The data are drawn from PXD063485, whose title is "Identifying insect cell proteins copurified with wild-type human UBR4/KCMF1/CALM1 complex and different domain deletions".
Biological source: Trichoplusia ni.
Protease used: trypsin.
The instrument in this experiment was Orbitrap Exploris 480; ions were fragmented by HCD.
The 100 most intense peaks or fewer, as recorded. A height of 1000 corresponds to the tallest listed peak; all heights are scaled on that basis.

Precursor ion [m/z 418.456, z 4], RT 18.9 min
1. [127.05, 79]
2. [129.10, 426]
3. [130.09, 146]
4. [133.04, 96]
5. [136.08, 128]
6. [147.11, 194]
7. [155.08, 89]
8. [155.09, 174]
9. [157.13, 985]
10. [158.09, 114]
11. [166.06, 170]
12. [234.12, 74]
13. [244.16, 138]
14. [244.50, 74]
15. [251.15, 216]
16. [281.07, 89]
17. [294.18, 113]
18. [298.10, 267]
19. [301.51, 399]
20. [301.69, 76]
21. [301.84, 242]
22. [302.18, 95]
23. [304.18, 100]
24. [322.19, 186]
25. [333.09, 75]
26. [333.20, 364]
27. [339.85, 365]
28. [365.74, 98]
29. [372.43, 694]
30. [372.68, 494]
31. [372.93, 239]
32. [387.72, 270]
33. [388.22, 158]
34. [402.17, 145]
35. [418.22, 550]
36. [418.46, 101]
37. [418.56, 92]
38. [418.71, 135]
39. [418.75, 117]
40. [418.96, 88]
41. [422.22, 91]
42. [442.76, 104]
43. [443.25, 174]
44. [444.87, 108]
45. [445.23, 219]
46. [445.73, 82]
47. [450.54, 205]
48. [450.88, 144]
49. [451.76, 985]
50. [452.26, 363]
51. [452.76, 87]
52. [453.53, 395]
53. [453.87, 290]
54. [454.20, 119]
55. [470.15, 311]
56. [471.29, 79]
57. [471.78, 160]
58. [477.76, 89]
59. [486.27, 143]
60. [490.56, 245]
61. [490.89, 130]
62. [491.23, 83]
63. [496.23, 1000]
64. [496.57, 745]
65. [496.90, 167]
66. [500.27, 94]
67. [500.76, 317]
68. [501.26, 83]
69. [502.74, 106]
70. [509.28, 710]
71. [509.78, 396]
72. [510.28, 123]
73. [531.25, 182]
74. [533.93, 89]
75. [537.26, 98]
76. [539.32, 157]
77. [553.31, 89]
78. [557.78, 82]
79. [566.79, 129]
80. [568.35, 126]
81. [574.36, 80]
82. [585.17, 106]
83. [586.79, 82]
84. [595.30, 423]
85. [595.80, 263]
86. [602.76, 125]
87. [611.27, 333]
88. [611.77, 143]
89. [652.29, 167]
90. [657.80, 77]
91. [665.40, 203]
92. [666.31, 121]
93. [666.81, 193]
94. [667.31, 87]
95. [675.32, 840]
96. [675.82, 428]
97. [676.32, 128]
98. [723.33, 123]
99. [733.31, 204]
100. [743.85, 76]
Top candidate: AIHC[Carbamidomethyl]GDDGDRGRITK
Confidence: confident, 99%
Modified residues: carbamidomethylation on C4 | Formula: C66H111N25O24S | Backbone bonds with an ion: 10 of 14 | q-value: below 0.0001 | Source protein: Uncharacterized protein LOC113496134 (LOC113496134, A0A7E5VRY9) | Residues: 609-623 | Organism: Trichoplusia ni | Neutral mass: 1669.795 Da | Residues whose order the peaks leave open: G8-D9, G11-T14
Fragment matches: 496.23 = y13+++, 157.13 = a2, 451.76 = y8++, 675.32 = y12++, 496.57 = y13+++ isotope, 509.28 = y9++, 372.43 = y13++++, 372.68 = y13++++ isotope, 675.82 = y12++ isotope, 129.10 = y1-H2O, 595.30 = y11++, 301.51 = y8+++, 509.78 = y9++ isotope, 339.85 = y9+++, 452.26 = y8++ isotope, 500.76 = y9-NH3++, 470.15 = HC[Carbamidomethyl]GD internal, 298.10 = HC[Carbamidomethyl] internal, 595.80 = y11++ isotope, 301.84 = y8+++ isotope, 372.93 = y13++++ 2nd isotope, 251.15 = IH internal, 450.54 = y12+++, 147.11 = y1, 666.81 = y12-H2O++ isotope, 322.19 = b3, 443.25 = y8-NH3++, 496.90 = y13+++ 2nd isotope, 130.09 = y1-NH3, 450.88 = y12+++ isotope, 244.16 = y6+++, 418.71 = precursor++++ isotope, 566.79 = y10++, 676.32 = y12++ 2nd isotope, 510.28 = y9++ 2nd isotope, 666.31 = y12-H2O++, 442.76 = y8-H2O++, 418.46 = precursor++++, 304.18 = b3-H2O, 365.74 = y6++, 133.04 = immonium C(cam), 302.18 = y8+++ 2nd isotope, 500.27 = y9-H2O++, 533.93 = y14+++, 418.96 = precursor++++ 2nd isotope, 452.76 = y8++ 2nd isotope, 501.26 = y9-NH3++ isotope, 557.78 = y10-H2O++, 574.36 = y5, 743.85 = y13++, 333.09 = C[Carbamidomethyl]GD internal, 244.50 = y6+++ isotope